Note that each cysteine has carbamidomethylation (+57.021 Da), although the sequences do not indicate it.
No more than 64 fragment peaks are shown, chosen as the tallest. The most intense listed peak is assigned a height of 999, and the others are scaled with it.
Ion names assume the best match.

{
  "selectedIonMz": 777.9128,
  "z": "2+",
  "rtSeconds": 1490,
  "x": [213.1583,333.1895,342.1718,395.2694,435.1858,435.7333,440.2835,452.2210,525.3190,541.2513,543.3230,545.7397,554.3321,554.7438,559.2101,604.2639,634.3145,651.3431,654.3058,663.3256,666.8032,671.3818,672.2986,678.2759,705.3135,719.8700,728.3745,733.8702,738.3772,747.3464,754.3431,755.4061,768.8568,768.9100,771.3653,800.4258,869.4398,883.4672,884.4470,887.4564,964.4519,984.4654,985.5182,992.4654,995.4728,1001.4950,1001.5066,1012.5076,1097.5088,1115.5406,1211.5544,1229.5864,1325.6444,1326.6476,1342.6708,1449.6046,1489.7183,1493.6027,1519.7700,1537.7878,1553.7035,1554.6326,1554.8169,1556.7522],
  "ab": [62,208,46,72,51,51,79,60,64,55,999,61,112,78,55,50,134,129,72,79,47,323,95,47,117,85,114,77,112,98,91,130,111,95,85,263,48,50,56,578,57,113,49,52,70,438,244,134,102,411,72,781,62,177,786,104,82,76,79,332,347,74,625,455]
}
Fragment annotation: {"y3": 333.19, "y5": 543.32, "y6": 671.38, "y7": 800.43, "y8": 887.46, "y9": 1001.51, "y10": 1115.54, "y11": 1229.59, "y12": 1342.67, "y13 2+": 728.37, "b2": 213.16, "b4": 440.28, "b5": 554.33, "b7": 755.41, "b8": 884.45, "b9": 1012.51, "y5-H2O": 525.32, "y8-H2O": 869.44, "y9-NH3": 984.47, "y12-NH3": 1325.64, "y12-NH3 2+": 663.33, "y13-NH3 2+": 719.87, "b6-NH3": 651.34, "b7-NH3": 738.38, "b9-NH3": 995.47, "prec-H2O 2+": 768.91, "prec": 1554.82}
Best match: VLLNNNSEQPIGTR (99%)
PTMs: none
Elemental formula: C65H111N21O23
Explained intensity: 62%
Cleavages seen: 10 of 13
Protein match: Large ribosomal subunit protein uL14 (rplN, P0ADY5)
Protein's organism: Escherichia coli
Observed mass: 1553.811 Da
Peptide ends: one end was not made by the enzyme
Residues whose order the peaks leave open: P10-I11, G12-R14

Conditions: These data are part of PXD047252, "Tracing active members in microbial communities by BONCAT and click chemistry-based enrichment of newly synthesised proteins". The study covers Saccharomyces cerevisiae and Escherichia coli str. K-12 substr. W3110. The study develops a workflow to enrich newly synthesised proteins labelled by BONCAT (azidohomoalanine) using click chemistry and streptavidin affinity capture for metaproteomics. It was tested on a mixture of AHA-labelled E. coli shifted from glucose to lactose and unlabelled yeast. It was then applied to a laboratory biogas reactor community shifted from glucose to ethanol. The sample: extract: newly synthesised protein eluate (amino acid-blocked streptavidin beads). Protease used: trypsin. The instrument in this experiment was Bruker Daltonics timsTOF series.